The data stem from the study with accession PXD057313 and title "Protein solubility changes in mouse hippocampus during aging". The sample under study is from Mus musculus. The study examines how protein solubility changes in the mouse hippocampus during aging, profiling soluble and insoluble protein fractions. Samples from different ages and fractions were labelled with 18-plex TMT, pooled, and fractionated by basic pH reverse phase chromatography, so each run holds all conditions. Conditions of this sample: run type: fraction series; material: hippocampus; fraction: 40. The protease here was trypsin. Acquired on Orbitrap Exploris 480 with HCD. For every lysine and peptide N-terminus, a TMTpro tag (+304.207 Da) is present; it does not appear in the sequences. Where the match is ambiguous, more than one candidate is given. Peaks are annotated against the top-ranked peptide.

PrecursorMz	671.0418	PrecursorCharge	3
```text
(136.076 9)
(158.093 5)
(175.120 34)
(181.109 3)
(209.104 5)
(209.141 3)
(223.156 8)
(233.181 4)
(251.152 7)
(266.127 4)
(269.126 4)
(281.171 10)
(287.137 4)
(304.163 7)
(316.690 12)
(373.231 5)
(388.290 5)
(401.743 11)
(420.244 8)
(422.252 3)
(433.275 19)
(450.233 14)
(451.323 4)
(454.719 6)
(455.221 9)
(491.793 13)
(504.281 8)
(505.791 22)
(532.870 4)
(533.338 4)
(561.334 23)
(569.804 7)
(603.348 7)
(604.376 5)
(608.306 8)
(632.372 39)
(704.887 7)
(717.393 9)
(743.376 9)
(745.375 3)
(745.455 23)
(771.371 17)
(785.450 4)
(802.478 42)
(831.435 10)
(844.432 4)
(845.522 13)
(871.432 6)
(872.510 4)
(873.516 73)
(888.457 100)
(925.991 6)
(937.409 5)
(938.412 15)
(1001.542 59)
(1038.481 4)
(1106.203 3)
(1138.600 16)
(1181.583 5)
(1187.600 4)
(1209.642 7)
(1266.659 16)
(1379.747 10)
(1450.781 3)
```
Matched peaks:
158.093,y1-NH3
175.120,y1
181.109,internal AH-CO
209.104,internal AH
223.156,internal HL-CO
251.152,internal HL
266.127,internal GAH
287.137,y2-NH3
304.163,y2
433.275,b1
504.281,y4
505.791,b7(2+)
533.338,a2
561.334,b2
569.804,y10(2+)
603.348,y5
604.376,a3
632.372,b3
704.887,b11(2+)
717.393,y6
745.455,b4
785.450,b5-NH3
802.478,b5
831.435,y7
845.522,a6
871.432,y8-NH3
873.516,b6
888.457,y8
1001.542,y9
1138.600,y10
1209.642,y11
1266.659,y12
1379.747,y13
1450.781,y14
Matches:
- QQALGAHLGNNVTVER [99%]
Mods: only the fixed ones | Chemical formula: C79[13C]7H144N26[15N]2O27 | Calculated monoisotopic mass: 2010.0931 Da | Mass error: +5.2 ppm | Explained intensity: 74% | Cleavages seen: 14 of 15 | From protein: Centriolar coiled-coil protein of 110 kDa (Ccp110, Q7TSH4) | Position in protein: 460-475 | Order not fixed by the main ion series: T13-V14